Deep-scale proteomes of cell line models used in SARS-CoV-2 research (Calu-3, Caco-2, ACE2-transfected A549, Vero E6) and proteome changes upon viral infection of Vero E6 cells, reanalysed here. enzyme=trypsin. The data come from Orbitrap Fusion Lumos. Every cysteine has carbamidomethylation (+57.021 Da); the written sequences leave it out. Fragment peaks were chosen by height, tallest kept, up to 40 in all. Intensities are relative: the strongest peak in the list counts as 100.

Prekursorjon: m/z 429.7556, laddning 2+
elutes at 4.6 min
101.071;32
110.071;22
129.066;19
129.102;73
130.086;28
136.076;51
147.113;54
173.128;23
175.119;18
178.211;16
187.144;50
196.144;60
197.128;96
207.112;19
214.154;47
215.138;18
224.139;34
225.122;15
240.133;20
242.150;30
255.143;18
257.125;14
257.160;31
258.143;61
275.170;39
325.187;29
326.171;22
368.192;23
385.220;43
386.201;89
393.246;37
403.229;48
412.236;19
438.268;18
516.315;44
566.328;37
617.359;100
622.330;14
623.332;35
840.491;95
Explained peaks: y1 (147.113), y2 (275.170), y3 (403.229), y4 (516.315), y5 (617.359), b2 (242.150), y1-H2O (129.102), y1-NH3 (130.086), y2-H2O (257.160), y2-NH3 (258.143), y3-H2O (385.220), y3-NH3 (386.201), b2-H2O (224.139), b2-NH3 (225.122), b3-H2O (325.187), b3-NH3 (326.171), b4-H2O (438.268), b5-H2O (566.328), a1 (101.071), a2 (214.154), internal-LT-CO (187.144), internal-LT-H2O (197.128), internal-LT (215.138), internal-QQ (257.125)
Proposed peptide: QLTLQQK - 90%; or QLTIQQK - 5%
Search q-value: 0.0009